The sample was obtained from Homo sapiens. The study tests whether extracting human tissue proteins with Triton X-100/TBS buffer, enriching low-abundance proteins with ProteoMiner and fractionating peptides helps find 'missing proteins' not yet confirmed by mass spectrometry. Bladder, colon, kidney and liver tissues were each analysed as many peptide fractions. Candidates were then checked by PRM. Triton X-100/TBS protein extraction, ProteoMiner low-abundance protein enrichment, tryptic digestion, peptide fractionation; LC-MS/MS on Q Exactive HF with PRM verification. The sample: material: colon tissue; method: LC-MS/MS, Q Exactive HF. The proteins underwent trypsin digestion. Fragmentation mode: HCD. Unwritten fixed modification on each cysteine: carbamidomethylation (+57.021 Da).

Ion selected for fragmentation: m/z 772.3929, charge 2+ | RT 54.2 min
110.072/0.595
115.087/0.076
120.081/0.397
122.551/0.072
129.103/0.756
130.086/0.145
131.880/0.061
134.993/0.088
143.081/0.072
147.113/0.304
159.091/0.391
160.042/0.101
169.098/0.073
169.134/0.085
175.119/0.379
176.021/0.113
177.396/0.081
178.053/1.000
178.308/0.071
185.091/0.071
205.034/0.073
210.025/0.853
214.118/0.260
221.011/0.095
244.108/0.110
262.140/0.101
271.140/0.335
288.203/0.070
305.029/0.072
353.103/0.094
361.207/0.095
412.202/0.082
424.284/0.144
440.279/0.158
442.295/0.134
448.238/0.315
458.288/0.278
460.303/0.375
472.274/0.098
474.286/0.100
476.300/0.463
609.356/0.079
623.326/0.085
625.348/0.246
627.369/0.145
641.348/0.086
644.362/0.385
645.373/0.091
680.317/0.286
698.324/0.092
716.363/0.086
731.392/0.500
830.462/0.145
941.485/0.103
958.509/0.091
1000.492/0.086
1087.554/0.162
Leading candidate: VNGWEQVSPVSVDK
Confidence in the match: firm, 99%
Mods: none
Elemental formula: C68H106N18O23
Bonds covered: 11 of 13
Species: Homo sapiens
Residues whose order the peaks leave open: V1-N2, P9-V10
Explained peaks: y1-H2O = 129.103, y1-NH3 = 130.086, y1 = 147.113, imm. W = 159.091, b2 = 214.118, y2 = 262.140, b3 = 271.140, y3 = 361.207, y4 = 448.238, y6 = 644.362, y7 = 731.392, y8 = 830.462, y9-NH3 = 941.485, y9 = 958.509, y10 = 1087.554